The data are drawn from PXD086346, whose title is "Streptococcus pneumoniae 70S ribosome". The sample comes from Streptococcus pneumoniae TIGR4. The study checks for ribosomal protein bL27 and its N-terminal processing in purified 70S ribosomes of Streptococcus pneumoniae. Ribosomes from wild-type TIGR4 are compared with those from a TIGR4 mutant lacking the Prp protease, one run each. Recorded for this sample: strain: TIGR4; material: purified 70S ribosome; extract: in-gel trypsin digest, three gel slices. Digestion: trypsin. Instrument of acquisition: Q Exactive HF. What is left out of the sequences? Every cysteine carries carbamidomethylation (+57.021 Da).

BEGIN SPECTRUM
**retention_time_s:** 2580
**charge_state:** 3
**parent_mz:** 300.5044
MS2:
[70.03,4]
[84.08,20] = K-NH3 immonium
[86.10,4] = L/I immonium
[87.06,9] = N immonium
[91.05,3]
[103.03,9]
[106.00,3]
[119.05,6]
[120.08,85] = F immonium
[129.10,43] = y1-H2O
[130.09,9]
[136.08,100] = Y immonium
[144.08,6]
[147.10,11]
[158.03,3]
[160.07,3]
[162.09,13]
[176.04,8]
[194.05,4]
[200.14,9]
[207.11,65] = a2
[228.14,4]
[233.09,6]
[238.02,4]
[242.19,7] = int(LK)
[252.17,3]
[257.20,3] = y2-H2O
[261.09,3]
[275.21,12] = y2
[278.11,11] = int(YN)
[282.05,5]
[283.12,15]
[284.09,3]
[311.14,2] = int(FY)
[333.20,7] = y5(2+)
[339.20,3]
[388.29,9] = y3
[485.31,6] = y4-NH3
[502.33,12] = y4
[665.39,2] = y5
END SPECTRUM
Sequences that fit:
- SFYNLKK 98%
Theoretical neutral mass: 898.4913 Da; Precursor error: +0.1 ppm; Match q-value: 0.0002; Protein's organism: Streptococcus pneumoniae